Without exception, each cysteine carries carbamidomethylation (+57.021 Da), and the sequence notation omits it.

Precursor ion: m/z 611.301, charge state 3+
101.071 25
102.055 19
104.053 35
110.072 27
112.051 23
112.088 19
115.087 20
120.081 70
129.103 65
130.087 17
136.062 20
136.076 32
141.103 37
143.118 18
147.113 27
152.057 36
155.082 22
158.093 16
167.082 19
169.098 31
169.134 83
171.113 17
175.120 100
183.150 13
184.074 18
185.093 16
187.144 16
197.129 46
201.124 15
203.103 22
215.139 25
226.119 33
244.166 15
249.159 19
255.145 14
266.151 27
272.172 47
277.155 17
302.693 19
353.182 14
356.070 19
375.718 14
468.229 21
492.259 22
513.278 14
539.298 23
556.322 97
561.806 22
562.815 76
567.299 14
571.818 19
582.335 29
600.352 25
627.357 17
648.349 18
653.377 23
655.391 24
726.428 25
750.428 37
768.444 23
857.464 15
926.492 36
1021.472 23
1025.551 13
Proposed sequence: LGKGPSSDELPAGLAS(ph)PR
How sure: 90%
Other contenders: none
Chemical formula: C75H127N22O29P
Intensity explained: 24%
Bond coverage: 4 of 17
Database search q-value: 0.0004
From protein: ADF-H domain-containing protein (NCU00432, U9W3H7)
Location: 980-997
Taxon: Neurospora crassa
Order not fixed by the main ion series: L1-G2, K3-S7, D8-S16
Annotated peaks:
m/z 175.120: y1
m/z 272.172: y2
m/z 171.113: b2
m/z 627.357: b7
m/z 158.093: y1-NH3
m/z 255.145: y2-NH3
m/z 582.335: y6-H3PO4
m/z 653.377: y7-H3PO4
m/z 750.428: y8-H3PO4
m/z 375.718: y8-H3PO4^2
m/z 141.103: b3-H2O^2
m/z 143.118: a2
m/z 226.119: int PAG
m/z 102.055: immonium E
m/z 112.088: immonium R-NH3

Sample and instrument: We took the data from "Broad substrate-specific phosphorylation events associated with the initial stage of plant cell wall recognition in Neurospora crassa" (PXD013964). The sample derives from Neurospora crassa. Experimental condition: strain: FGSC 2489; genotype: wild type; medium: Vogel's salts, pre-grown on 2% sucrose; treatment: D-xylose; dose: 2 mM; time: 2 minute; extract: IMAC phosphopeptide enrichment. Enzyme used for proteolysis: trypsin. The spectra were recorded on Q Exactive.